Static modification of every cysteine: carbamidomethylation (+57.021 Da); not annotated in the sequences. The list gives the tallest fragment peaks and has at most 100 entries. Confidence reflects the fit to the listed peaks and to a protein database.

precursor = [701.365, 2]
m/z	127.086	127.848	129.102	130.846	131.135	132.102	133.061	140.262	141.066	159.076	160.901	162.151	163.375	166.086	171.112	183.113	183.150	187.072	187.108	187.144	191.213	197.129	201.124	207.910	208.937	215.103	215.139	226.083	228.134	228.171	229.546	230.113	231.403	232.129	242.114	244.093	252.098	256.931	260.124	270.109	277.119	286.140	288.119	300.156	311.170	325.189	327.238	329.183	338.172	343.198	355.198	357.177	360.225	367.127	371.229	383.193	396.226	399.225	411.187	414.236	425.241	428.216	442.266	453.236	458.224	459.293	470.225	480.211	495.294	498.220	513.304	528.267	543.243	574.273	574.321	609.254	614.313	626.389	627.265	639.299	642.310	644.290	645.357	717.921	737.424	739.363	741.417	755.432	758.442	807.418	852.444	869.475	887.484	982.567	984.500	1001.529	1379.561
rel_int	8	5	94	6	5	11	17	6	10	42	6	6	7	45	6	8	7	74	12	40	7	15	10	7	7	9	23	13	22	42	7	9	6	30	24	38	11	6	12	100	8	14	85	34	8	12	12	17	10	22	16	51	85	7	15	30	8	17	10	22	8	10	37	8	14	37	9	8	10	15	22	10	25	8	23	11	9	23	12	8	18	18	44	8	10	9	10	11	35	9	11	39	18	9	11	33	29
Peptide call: DATLNELADVKVN (very strong)
Modified residues: none
Molecular formula: C59H100N16O23
Theoretical neutral mass: 1400.7147 Da
Explained intensity: 64%
Bonds covered: 11 of 12
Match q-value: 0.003
From protein: Protein disulfide-isomerase 1 (pdi-1, Q17967)
Taxon: Caenorhabditis elegans
Precursor neutral mass: 1400.715 Da
Peptide ends: one end was not made by the enzyme
Identified fragments: 133.06 [y1] | 232.13 [y2] | 360.23 [y3] | 459.29 [y4] | 574.32 [y5] | 645.36 [y6] | 758.44 [y7] | 887.48 [y8] | 1001.53 [y9] | 187.07 [b2] | 288.12 [b3] | 644.29 [b6] | 215.10 [y2-NH3] | 343.20 [y3-NH3] | 442.27 [y4-NH3] | 741.42 [y7-NH3] | 869.48 [y8-H2O] | 984.50 [y9-NH3] | 270.11 [b3-H2O] | 383.19 [b4-H2O] | 498.22 [b5-NH3] | 627.27 [b6-NH3] | 739.36 [b7-H2O] | 159.08 [a2] | 260.12 [a3] | 187.14 [internal TL-CO] | 197.13 [internal TL-H2O] | 215.14 [internal TL] | 226.08 [internal NE-H2O] | 228.13 [internal LN] | 228.17 [internal VK] | 244.09 [internal NE] | 286.14 [internal ADV] | 300.16 [internal LAD] | 311.17 [internal TLN-H2O] | 327.24 [internal VKV] | 329.18 [internal TLN] | 357.18 [internal LNE] | 399.23 [internal LADV] | 414.24 [internal ADVK] | 428.22 [internal NELA] | 458.22 [internal TLNE]

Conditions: Organism: Caenorhabditis elegans. Conditions of this sample: strain: syp-4::ha(ie29); gfp::cosa-1(meIs8); genotype: HA-tagged SYP-4, GFP-tagged COSA-1; material: meiotic nuclei from germline; time: young adult (48 hours after L1); medium: peptone-enriched nematode growth medium with E. coli OP50; treatment: bait: anti-HA antibody (SYP-4::HA); extract: anti-HA immunoprecipitation, in-gel digestion. Proteins were subjected to digestion with chymotrypsin.